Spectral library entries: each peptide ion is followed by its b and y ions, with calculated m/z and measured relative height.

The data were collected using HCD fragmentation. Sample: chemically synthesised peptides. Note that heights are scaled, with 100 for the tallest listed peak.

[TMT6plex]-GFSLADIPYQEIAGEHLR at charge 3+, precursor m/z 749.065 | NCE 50
175.119 32.01 (y(1)+)
287.192 25.00 (b(1)+)
288.203 11.00 (y(2)+)
425.262 12.00 (y(3)+)
434.260 25.00 (b(2)+)
521.292 64.99 (b(3)+)
611.326 9.00 (y(5)+)
634.376 36.01 (b(4)+)
682.363 12.00 (y(6)+)
705.413 20.00 (b(5)+)
795.447 8.00 (y(7)+)
820.440 100.00 (b(6)+)
924.490 5.00 (y(8)+)
933.524 5.00 (b(7)+)
1052.548 4.00 (y(9)+)
1215.612 2.00 (y(10)+)

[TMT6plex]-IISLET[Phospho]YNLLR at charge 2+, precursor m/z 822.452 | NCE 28
175.119 47.00 (y(1)+)
288.203 12.00 (y(2)+)
343.254 100.00 (b(1)+)
401.287 11.00 (y(3)+)
456.338 38.99 (b(2)+)
515.330 14.00 (y(4)+)
543.370 15.00 (b(3)+)
678.393 70.02 (y(5)+)
785.497 33.01 (b(5)+)
1188.566 12.00 (y(9)+)
1301.650 18.01 (y(10)+)

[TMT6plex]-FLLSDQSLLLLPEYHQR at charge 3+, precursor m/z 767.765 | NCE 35
175.119 8.00 (y(1)+)
303.178 3.00 (y(2)+)
377.239 4.00 (b(1)+)
415.201 18.99 (y(6)++)
440.236 2.00 (y(3)+)
471.743 3.00 (y(7)++)
490.323 11.00 (b(2)+)
603.300 16.00 (y(4)+)
603.407 21.00 (b(3)+)
690.439 12.00 (b(4)+)
732.342 6.00 (y(5)+)
805.466 18.01 (b(5)+)
829.395 100.00 (y(6)+)
933.524 13.00 (b(6)+)
942.479 28.00 (y(7)+)
1020.556 30.00 (b(7)+)
1055.563 28.00 (y(8)+)
1133.640 23.00 (b(8)+)
1168.647 14.00 (y(9)+)
1246.724 12.00 (b(9)+)
1281.731 2.00 (y(10)+)
1359.808 4.00 (b(10)+)

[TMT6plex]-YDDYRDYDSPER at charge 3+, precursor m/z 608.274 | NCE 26
175.119 4.00 (y(1)+)
471.730 1.00 (b(5)++)
488.246 13.00 (y(4)+)
508.260 3.00 (b(2)+)
529.243 2.00 (b(6)++)
600.768 100.00 (y(9)++)
623.287 50.98 (b(3)+)
658.281 4.00 (y(10)++)
668.288 17.00 (b(8)++)
711.804 3.00 (b(9)++)
766.337 1.00 (y(6)+)
824.852 7.00 (b(11)++)
881.364 1.00 (y(7)+)

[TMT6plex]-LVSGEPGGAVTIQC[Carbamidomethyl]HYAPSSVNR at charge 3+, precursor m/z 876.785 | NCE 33
175.119 12.90 (y(1)+)
289.162 4.84 (y(2)+)
343.254 25.81 (b(1)+)
442.323 19.36 (b(2)+)
515.757 25.81 (y(9)++)
529.355 6.45 (b(3)+)
562.294 4.84 (y(5)+)
595.772 12.90 (y(10)++)
659.347 100.00 (y(6)+)
659.802 9.68 (y(11)++)
715.419 96.78 (b(5)+)
730.384 75.83 (y(7)+)
766.867 17.74 (y(13)++)
868.454 45.17 (b(15)++)
893.448 62.89 (y(8)+)
926.514 14.51 (b(8)+)
949.985 24.19 (b(16)++)
957.468 17.74 (y(18)++)
985.504 24.19 (b(17)++)
997.552 48.39 (b(9)+)
1030.506 41.94 (y(9)+)
1096.620 29.03 (b(10)+)
1190.537 30.64 (y(10)+)
1197.668 19.36 (b(11)+)
1310.752 11.29 (b(12)+)
1318.596 27.42 (y(11)+)
1431.680 8.06 (y(12)+)
1532.727 8.06 (y(13)+)
1598.841 6.45 (b(14)+)

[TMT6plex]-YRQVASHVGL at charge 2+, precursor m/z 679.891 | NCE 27
288.192 3.00 (y(3)+)
393.234 1.00 (b(1)+)
425.251 4.00 (y(4)+)
512.283 4.00 (y(5)+)
536.298 66.99 (b(7)++)
549.335 1.00 (b(2)+)
583.320 2.00 (y(6)+)
585.833 100.00 (b(8)++)
614.343 29.00 (b(9)++)
682.388 1.00 (y(7)+)
776.462 2.00 (b(4)+)
847.499 3.00 (b(5)+)
934.531 4.00 (b(6)+)
1071.590 5.00 (b(7)+)

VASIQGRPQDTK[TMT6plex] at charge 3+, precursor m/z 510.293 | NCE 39
171.113 27.00 (b(2)+)
258.145 12.00 (b(3)+)
376.276 11.00 (y(1)+)
409.234 6.00 (y(5)++)
477.323 27.00 (y(2)+)
487.285 3.00 (y(6)++)
515.796 62.99 (y(7)++)
579.825 99.02 (y(8)++)
592.350 5.00 (y(3)+)
636.367 30.00 (y(9)++)
679.883 100.00 (y(10)++)
715.402 46.00 (y(11)++)
817.462 17.00 (y(5)+)

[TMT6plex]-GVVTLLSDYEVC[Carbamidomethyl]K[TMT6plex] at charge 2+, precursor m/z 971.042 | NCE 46
287.192 89.99 (b(1)+)
376.276 18.01 (y(1)+)
386.260 100.00 (b(2)+)
485.328 62.01 (b(3)+)
536.306 22.00 (y(2)+)
586.376 64.01 (b(4)+)
635.375 10.00 (y(3)+)
699.460 22.00 (b(5)+)
764.417 4.00 (y(4)+)
812.544 7.00 (b(6)+)
899.576 2.00 (b(7)+)
927.481 4.00 (y(5)+)
1014.603 11.00 (b(8)+)
1042.508 1.00 (y(6)+)

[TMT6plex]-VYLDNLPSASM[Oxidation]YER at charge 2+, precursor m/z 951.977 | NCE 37
175.119 54.00 (y(1)+)
304.162 8.00 (y(2)+)
329.239 100.00 (b(1)+)
467.225 14.00 (y(3)+)
492.302 66.02 (b(2)+)
535.253 2.00 (y(9)++)
605.386 25.00 (b(3)+)
701.292 1.00 (y(5)+)
720.413 91.99 (b(4)+)
834.456 83.98 (b(5)+)
947.540 62.01 (b(6)+)
956.414 7.00 (y(8)+)
1044.593 2.00 (b(7)+)
1069.498 1.00 (y(9)+)
1131.625 5.00 (b(8)+)
1183.541 3.00 (y(10)+)
1202.662 4.00 (b(9)+)
1289.694 4.00 (b(10)+)
1298.568 1.00 (y(11)+)
1411.652 1.00 (y(12)+)
1574.716 1.00 (y(13)+)

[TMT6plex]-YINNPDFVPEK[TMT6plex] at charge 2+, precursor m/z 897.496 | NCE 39
376.276 37.01 (y(1)+)
393.234 62.01 (b(1)+)
505.318 7.00 (y(2)+)
506.318 24.00 (b(2)+)
602.371 100.00 (y(3)+)
620.361 26.00 (b(3)+)
701.440 9.00 (y(4)+)
734.403 26.00 (b(4)+)
831.456 3.00 (b(5)+)
848.508 8.00 (y(5)+)
946.483 21.00 (b(6)+)
963.535 1.00 (y(6)+)
1060.588 7.00 (y(7)+)
1093.552 9.00 (b(7)+)
1192.620 4.00 (b(8)+)

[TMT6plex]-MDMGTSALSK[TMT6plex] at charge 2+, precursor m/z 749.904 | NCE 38
361.211 29.00 (b(1)+)
376.276 56.98 (y(1)+)
463.308 50.00 (y(2)+)
476.238 100.00 (b(2)+)
576.392 23.00 (y(3)+)
607.278 20.00 (b(3)+)
647.429 20.00 (y(4)+)
664.300 15.00 (b(4)+)
734.461 22.00 (y(5)+)
765.347 17.00 (b(5)+)
835.509 10.00 (y(6)+)
852.379 18.01 (b(6)+)
892.530 22.00 (y(7)+)
923.416 26.00 (b(7)+)
1023.571 26.00 (y(8)+)
1036.500 18.01 (b(8)+)
1123.532 9.00 (b(9)+)
1138.598 14.00 (y(9)+)

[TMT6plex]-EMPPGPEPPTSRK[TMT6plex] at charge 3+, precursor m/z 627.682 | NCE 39
359.213 41.99 (b(1)+)
376.276 8.00 (y(1)+)
409.258 4.00 (y(5)++)
457.785 100.00 (y(6)++)
490.253 37.99 (b(2)+)
570.832 4.00 (y(8)++)
587.306 8.00 (b(3)+)
599.343 7.00 (y(9)++)
647.869 18.01 (y(10)++)
696.396 29.00 (y(11)++)
741.380 15.00 (b(5)+)
761.916 4.00 (y(12)++)
817.509 4.00 (y(5)+)
914.562 10.00 (y(6)+)
967.476 9.00 (b(7)+)
1140.657 2.00 (y(8)+)
1197.679 1.00 (y(9)+)
1294.732 3.00 (y(10)+)

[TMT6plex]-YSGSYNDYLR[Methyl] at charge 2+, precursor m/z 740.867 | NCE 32
189.135 68.02 (y(1)+)
302.219 5.00 (y(2)+)
393.234 34.01 (b(1)+)
465.282 93.02 (y(3)+)
480.266 18.01 (b(2)+)
537.287 8.00 (b(3)+)
580.309 4.00 (y(4)+)
624.319 18.01 (b(4)+)
694.352 5.00 (y(5)+)
787.382 15.00 (b(5)+)
857.415 3.00 (y(6)+)
901.425 11.00 (b(6)+)
944.447 6.00 (y(7)+)
1001.469 14.00 (y(8)+)
1016.452 100.00 (b(7)+)
1088.501 37.01 (y(9)+)
1179.516 30.00 (b(8)+)
1292.600 22.00 (b(9)+)

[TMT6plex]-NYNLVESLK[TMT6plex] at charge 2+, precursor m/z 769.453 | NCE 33
344.213 85.99 (b(1)+)
376.276 91.02 (y(1)+)
489.360 28.00 (y(2)+)
507.276 49.00 (b(2)+)
576.392 95.02 (y(3)+)
621.319 85.01 (b(3)+)
705.434 98.00 (y(4)+)
734.403 100.00 (b(4)+)
804.503 85.01 (y(5)+)
833.472 75.98 (b(5)+)
917.587 38.99 (y(6)+)
962.514 68.99 (b(6)+)
1031.630 45.00 (y(7)+)
1049.547 43.99 (b(7)+)
1162.631 26.00 (b(8)+)
1194.693 46.00 (y(8)+)